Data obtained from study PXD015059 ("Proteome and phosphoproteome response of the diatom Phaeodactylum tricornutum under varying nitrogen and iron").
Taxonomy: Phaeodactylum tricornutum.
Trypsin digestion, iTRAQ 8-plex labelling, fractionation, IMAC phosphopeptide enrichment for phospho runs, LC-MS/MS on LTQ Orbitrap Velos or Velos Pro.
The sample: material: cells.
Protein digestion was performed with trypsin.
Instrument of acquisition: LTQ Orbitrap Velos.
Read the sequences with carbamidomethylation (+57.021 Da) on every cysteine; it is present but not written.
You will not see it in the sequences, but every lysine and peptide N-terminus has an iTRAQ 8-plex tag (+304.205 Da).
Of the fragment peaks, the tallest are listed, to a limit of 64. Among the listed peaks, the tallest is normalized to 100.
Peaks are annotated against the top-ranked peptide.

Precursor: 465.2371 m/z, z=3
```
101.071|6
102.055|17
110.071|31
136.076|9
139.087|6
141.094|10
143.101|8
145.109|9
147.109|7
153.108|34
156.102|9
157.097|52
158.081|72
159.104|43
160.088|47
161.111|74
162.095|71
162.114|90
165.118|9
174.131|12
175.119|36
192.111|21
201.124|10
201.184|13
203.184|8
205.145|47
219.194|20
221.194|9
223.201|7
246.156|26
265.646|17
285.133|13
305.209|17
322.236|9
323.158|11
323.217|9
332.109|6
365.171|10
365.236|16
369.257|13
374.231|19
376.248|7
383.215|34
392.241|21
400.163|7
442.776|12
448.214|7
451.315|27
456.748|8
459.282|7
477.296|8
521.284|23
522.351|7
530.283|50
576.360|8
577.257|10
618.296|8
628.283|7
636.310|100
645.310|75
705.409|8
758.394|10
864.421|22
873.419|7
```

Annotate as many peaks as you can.
* 175.119 = y1 +R
* 246.156 = y2 +A
* 383.215 = y3 +H
* 192.111 = y3++
* 530.283 = y4 +F
* 265.646 = y4++
* 645.310 = y5 +D
* 323.158 = y5++
* 758.394 = y6 +I
* 873.419 = y7 +D
* 392.241 = b1 +S
* 521.284 = b2 +E
* 636.310 = b3 +D
* 864.421 = b5 +ID
* 628.283 = y5-NH3
* 400.163 = DFH internal
* 102.055 = imm. E
* 110.071 = imm. H

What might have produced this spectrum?
SEDIDFHAR
Chance of being right: 0.99
Alternatives: none